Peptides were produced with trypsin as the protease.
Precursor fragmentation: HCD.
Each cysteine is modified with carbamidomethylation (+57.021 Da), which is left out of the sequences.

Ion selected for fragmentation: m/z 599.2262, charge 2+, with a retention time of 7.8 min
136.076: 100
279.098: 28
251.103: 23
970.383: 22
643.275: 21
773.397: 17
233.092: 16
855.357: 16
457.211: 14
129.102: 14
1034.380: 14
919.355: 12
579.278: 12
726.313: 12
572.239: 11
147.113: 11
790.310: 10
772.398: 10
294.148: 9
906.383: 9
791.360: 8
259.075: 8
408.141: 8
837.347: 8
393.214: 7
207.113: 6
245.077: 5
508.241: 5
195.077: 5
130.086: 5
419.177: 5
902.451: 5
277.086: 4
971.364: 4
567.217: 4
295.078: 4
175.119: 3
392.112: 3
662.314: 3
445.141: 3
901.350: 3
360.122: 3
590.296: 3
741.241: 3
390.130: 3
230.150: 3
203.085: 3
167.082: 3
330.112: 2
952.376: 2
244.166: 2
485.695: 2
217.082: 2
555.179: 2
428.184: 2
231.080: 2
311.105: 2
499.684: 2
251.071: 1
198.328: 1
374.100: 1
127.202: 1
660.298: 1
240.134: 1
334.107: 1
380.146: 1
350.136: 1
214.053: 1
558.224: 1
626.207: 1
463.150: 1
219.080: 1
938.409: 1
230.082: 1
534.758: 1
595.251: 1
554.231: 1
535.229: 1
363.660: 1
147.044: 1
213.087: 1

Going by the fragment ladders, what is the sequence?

The 2+ precursor ion, m/z 599.2262, has neutral mass 1196.438 Da.

y ions in order from the C-terminus, measured from water plus a proton (19.018):
y1 147.113: +128.095 = K
y2 294.148: +147.035 = M(+15.99)
y3 457.211: +163.063 = Y
y4 572.239: +115.028 = D
y5 643.275: +71.036 = A
y6 790.310: +147.035 = M(+15.99)
y7 919.355: +129.045 = E
y8 1034.380: +115.025 = D
Subtracting the last y ion from MH+: 163.07 = Y

b-ion series, N-terminus onward, starting at 1.007 (a proton):
b2 279.098: +278.091 = possibly D + Y, or F + M, or M + M(+15.99)
b3 408.141: +129.043 = E
b4 555.179: +147.038 = M(+15.99)
b5 626.207: +71.028 = A
b6 741.241: +115.034 = D
Step from the last b ion to MH+ less water: 438.19 = a gap of unknown composition

Match: YDEM(ox)ADYM(ox)K, calculated mass 1196.437 Da.

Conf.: 0.99
Fragment ions:
  147.113 y1 +K
  294.148 y2 +M(ox)
  457.211 y3 +Y
  572.239 y4 +D
  643.275 y5 +A
  790.310 y6 +M(ox)
  919.355 y7 +E
  1034.380 y8 +D
  279.098 b2 +YD
  408.141 b3 +E
  555.179 b4 +M(ox)
  626.207 b5 +A
  741.241 b6 +D
  129.102 y1-H2O
  130.086 y1-NH3
  230.150 y2-CH4SO
  393.214 y3-CH4SO
  508.241 y4-CH4SO
  554.231 y4-H2O
  579.278 y5-CH4SO
  726.313 y6-CH4SO
  855.357 y7-CH4SO
  901.350 y7-H2O
  970.383 y8-CH4SO
  390.130 b3-H2O
  251.103 a2
  380.146 a3
  217.082 int. DE-CO
  219.080 int. M(ox)A
  245.077 int. DE
  259.075 int. EM(ox)-H2O
  277.086 int. EM(ox)
  311.105 int. YM(ox)
  334.107 int. M(ox)AD
  350.136 int. ADY
  374.100 int. DEM(ox)-H2O
  392.112 int. DEM(ox)
  463.150 int. DEM(ox)A
  136.076 Imm-Y